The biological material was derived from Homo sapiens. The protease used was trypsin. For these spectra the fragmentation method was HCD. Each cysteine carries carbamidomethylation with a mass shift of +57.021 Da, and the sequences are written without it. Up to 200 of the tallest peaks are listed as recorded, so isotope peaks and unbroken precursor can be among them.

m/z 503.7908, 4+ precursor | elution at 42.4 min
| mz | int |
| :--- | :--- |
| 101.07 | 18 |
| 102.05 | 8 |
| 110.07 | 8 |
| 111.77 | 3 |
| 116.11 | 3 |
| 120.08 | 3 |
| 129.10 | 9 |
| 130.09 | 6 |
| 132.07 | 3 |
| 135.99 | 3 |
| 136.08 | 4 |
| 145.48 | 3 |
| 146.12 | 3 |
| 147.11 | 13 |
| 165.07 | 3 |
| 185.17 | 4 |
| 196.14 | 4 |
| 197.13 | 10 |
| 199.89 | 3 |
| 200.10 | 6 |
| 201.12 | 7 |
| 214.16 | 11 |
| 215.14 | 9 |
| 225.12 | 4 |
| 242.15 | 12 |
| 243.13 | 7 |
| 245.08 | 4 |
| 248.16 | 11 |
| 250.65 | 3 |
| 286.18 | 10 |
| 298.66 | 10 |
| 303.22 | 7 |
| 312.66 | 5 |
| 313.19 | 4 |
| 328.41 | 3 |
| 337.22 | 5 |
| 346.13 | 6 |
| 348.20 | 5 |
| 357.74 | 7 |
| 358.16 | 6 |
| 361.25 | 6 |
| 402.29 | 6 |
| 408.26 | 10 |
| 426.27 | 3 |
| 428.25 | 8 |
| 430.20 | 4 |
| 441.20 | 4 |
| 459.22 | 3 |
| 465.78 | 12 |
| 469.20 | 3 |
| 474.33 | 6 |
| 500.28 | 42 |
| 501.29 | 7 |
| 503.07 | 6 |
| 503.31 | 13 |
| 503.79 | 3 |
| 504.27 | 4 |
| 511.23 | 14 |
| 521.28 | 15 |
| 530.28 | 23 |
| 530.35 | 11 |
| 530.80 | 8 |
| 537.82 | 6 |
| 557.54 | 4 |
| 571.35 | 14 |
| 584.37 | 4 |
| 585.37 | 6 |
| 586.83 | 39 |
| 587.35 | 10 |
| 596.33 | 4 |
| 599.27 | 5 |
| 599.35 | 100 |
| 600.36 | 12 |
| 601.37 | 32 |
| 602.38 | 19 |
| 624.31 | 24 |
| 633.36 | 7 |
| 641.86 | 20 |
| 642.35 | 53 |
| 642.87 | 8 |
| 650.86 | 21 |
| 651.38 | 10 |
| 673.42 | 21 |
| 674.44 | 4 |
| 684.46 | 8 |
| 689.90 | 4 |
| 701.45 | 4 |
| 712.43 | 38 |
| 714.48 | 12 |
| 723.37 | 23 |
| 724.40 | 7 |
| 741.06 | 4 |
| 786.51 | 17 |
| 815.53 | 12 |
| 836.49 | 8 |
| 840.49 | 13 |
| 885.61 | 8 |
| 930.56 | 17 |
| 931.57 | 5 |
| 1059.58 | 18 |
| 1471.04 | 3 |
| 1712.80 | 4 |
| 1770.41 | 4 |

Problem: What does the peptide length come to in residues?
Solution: 17 residues.

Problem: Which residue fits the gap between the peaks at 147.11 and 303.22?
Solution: The step is 156.11; arginine (R) has residue mass 156.10 and matches it.

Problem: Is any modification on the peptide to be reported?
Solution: No reportable modification.

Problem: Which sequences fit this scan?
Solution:
1. LRTEVIQLEDTLAQVRK	confident

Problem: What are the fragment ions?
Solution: 101.07 (imm. Q), 102.05 (imm. E), 129.10 (y1-H2O), 130.09 (y1-NH3), 147.11 (y1), 197.13 (int. TL-H2O), 200.10 (int. AQ), 214.16 (int. IQ-CO), 215.14 (int. TL), 225.12 (int. LE-H2O), 242.15 (int. IQ), 243.13 (int. LE), 245.08 (int. ED), 250.65 (b4²⁺), 286.18 (y2-NH3), 303.22 (y2), 313.19 (int. LAQ), 346.13 (int. EDT), 357.74 (y6²⁺), 358.16 (int. LED), 402.29 (y3), 408.26 (y7²⁺), 465.78 (y8²⁺), 500.28 (b4), 503.79 (precursor⁴⁺), 521.28 (y9-H2O²⁺), 530.28 (y9²⁺), 530.35 (y4), 571.35 (a5), 586.83 (y10²⁺), 599.35 (b5), 601.37 (y5), 641.86 (y11-H2O²⁺), 642.35 (y11-NH3²⁺), 650.86 (y11²⁺), 712.43 (b6), 840.49 (b7), 1059.58 (y9)

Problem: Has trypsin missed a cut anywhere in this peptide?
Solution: 2 missed: after R2 and R16.

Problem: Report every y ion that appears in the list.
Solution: y1, y2, y3, y4, y5, y6, y7, y8, y9, y10 and y11.

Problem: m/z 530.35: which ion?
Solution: mz=530.35; ion=y4; description=the last 4 residues (QVRK), charge 1+